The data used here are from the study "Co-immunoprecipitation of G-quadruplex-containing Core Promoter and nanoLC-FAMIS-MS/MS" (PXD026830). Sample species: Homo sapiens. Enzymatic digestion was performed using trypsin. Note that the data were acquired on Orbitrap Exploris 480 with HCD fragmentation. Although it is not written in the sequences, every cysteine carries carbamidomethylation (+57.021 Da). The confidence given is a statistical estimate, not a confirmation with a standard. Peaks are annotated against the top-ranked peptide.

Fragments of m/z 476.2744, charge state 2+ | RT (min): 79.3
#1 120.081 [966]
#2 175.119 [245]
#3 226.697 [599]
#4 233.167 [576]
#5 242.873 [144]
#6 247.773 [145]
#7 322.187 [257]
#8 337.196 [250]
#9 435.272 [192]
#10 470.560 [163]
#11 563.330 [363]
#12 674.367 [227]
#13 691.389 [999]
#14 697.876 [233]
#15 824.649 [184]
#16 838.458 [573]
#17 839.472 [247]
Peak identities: 175.12 y1 +R, 322.19 y2 +F, 435.27 y3 +L, 563.33 y4 +Q, 691.39 y5 +Q, 838.46 y6 +F, 674.37 y5-NH3, 233.17 a2, 120.08 Imm-F
Best match: IFQQLFR
Chance of being right: 99%
Mods: none; Theoretical neutral mass: 950.5338 Da; Cleavages seen: 6 of 6; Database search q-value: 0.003; Specificity: one end was not made by the enzyme